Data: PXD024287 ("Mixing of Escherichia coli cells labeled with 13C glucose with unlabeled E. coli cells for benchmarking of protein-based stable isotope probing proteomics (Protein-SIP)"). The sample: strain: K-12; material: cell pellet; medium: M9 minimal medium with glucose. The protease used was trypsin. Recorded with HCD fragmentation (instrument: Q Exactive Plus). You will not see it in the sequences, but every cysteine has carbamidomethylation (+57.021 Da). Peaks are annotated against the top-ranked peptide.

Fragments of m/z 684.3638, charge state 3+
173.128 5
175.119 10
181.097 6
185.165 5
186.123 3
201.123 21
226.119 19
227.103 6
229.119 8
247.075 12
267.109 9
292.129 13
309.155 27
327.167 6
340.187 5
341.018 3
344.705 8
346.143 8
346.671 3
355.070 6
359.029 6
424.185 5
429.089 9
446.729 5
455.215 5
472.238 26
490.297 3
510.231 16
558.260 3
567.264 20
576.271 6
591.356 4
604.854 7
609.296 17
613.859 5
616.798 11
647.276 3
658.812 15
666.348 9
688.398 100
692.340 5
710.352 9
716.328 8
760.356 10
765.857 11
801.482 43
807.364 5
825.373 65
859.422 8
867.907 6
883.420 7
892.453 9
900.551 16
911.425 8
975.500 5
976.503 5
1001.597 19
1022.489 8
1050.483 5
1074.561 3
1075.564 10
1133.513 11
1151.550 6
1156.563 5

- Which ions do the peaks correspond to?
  [(175.119, "y_1+ +R"), (490.297, "y_4+ +TTL"), (688.398, "y_6+ +PT"), (344.705, "y_6++"), (801.482, "y_7+ +L"), (900.551, "y_8+ +V"), (1001.597, "y_9+ +T"), (613.859, "y_11++ +PQ"), (267.109, "b_2+ +HE"), (510.231, "b_5+ +SGV"), (609.296, "b_6+ +V"), (710.352, "b_7+ +T"), (825.373, "b_8+ +D"), (1050.483, "b_10+ +PQ"), (576.271, "b_11++ +T"), (186.123, "y_3-H2O++"), (604.854, "y_11-H2O++"), (692.340, "b_7-H2O+"), (346.671, "b_7-H2O++"), (807.364, "b_8-H2O+"), (1133.513, "b_11-H2O+"), (567.264, "b_11-H2O++"), (616.798, "b_12-H2O++"), (1022.489, "a_10+"), (173.128, "internal-VT-CO"), (201.123, "internal-VT"), (226.119, "internal-PQ"), (309.155, "internal-PQT-H2O"), (327.167, "internal-PQT")]

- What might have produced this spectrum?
  HESGVVTDPQTVLPTTTLR
How sure: 99%
Alternatives: none

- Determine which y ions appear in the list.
  y1, y4, y6, y7, y8, y9 and y11.

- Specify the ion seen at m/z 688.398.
  The peak at m/z 688.398 belongs to y_6+, i.e. the last 6 residues (PTTTLR), charge 1+.

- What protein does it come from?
  Inosine-5'-monophosphate dehydrogenase (guaB, P0ADG8), residues 89 to 107.